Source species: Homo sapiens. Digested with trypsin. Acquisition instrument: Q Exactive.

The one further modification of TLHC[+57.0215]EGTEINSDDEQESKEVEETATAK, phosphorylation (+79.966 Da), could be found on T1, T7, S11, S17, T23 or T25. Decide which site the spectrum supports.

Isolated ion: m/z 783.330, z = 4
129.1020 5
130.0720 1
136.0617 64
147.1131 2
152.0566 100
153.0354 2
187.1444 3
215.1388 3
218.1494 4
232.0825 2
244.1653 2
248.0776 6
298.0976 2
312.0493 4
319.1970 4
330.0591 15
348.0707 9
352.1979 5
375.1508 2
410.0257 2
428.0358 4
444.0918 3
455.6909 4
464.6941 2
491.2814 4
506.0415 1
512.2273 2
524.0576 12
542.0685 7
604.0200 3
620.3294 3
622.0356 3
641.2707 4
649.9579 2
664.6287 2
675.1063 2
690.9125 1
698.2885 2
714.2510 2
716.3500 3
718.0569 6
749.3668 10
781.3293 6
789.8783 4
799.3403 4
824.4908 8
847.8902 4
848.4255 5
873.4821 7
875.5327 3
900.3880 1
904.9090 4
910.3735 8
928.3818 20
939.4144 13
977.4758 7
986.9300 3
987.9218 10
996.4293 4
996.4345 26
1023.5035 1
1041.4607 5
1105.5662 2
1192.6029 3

Ion(s) b7 at 799.3403, b8 at 928.3818 and b9 at 1041.4607: match for S11, no match for T7. Ion(s) y14(2+) at 789.8783, y16(2+) at 904.9090 and y11 at 1192.6029: match for S11, no match for S17. The observation of b3 at 352.1979, b8 at 928.3818 and b9 at 1041.4607 is consistent with S11 and inconsistent with T1. The modification resides on S11; written in full, TLHC[+57.0215]EGTEINS[+79.9663]DDEQESKEVEETATAK.

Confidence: very high
Labelled peaks:
| m/z | ion |
|---|---|
| 147.1131 | y1 |
| 218.1494 | y2 |
| 319.1970 | y3 |
| 491.2814 | y5 |
| 620.3294 | y6 |
| 749.3668 | y7 |
| 977.4758 | y9 |
| 1105.5662 | y10 |
| 1192.6029 | y11 |
| 789.8783 | y14(2+) |
| 904.9090 | y16(2+) |
| 215.1388 | b2 |
| 352.1979 | b3 |
| 512.2273 | b4 |
| 641.2707 | b5 |
| 698.2885 | b6 |
| 799.3403 | b7 |
| 928.3818 | b8 |
| 464.6941 | b8(2+) |
| 1041.4607 | b9 |
| 129.1020 | y1-H2O |
| 716.3500 | y13-H2O(2+) |
| 939.4144 | y17-H3PO4(2+) |
| 996.4345 | y18-H3PO4(2+) |
| 781.3293 | b7-H2O |
| 910.3735 | b8-H2O |
| 455.6909 | b8-H2O(2+) |
| 187.1444 | a2 |
| 900.3880 | a8 |